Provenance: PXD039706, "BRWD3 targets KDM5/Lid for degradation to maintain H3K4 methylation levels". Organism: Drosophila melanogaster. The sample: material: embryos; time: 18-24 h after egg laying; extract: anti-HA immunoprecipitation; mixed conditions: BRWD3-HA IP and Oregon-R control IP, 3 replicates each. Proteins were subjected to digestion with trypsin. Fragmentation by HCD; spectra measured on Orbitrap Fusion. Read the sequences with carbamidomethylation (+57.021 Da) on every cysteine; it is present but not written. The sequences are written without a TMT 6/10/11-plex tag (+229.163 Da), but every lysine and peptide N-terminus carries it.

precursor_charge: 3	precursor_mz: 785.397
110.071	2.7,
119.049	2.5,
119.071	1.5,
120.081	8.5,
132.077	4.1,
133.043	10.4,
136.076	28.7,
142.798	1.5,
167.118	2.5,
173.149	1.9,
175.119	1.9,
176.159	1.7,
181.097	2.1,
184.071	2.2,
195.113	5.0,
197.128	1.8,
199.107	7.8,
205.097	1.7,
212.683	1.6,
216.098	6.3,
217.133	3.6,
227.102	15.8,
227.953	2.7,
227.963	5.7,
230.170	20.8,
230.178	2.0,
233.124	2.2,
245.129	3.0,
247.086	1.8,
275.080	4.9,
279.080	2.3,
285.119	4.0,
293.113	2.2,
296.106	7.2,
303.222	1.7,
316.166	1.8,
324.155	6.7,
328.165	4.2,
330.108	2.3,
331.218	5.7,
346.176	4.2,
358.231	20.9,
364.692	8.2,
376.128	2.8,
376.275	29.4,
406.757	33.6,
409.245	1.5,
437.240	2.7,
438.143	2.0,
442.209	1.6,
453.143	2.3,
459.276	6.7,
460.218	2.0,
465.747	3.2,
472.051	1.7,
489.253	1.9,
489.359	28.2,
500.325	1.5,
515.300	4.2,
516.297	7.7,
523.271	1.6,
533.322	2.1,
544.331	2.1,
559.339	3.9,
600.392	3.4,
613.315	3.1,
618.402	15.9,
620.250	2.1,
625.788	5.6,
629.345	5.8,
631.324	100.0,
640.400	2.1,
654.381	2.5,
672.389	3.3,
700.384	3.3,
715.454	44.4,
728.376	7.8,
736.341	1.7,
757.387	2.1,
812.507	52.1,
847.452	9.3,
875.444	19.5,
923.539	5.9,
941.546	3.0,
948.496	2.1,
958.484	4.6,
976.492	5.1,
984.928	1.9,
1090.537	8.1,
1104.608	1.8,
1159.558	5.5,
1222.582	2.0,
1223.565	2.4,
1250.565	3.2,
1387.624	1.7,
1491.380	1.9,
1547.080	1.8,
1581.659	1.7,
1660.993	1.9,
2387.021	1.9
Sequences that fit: {"TQGDPFTNCYEPPEIK": 0.99}
Share of listed intensity explained: 81%
Bond coverage: 15 of 15
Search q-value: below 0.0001
Protein match: Dumpy, isoform Q (dpy, M9PB30)
Observed mass: 2353.169 Da
Order not fixed by the main ion series: none
Fragment annotation:
376.28 → y1
489.36 → y2
618.40 → y3
715.45 → y4
358.23 → y4 2+
812.51 → y5
406.76 → y5 2+
941.55 → y6
1104.61 → y7
331.22 → b1
459.28 → b2
516.30 → b3
631.32 → b4
728.38 → b5
875.44 → b6
976.49 → b7
1090.54 → b8
1250.57 → b9
600.39 → y3-H2O
923.54 → y6-H2O
613.32 → b4-H2O
958.48 → b7-H2O
303.22 → a1
700.38 → a5
847.45 → a6
948.50 → a7
167.12 → int PP-CO
195.11 → int PP
199.11 → int EP-CO
216.10 → int TN
217.13 → int PF-CO
227.10 → int EP
245.13 → int PF
247.09 → int NC-CO
275.08 → int NC
293.11 → int YE
324.16 → int EPP
328.17 → int PFT-H2O
346.18 → int PFT
376.13 → int TNC
437.24 → int PPEI
438.14 → int NCY
453.14 → int CYE
460.22 → int PFTN
620.25 → int PFTNC
120.08 → imm(F)
133.04 → imm(C(cam))
136.08 → imm(Y)
230.17 → intact tag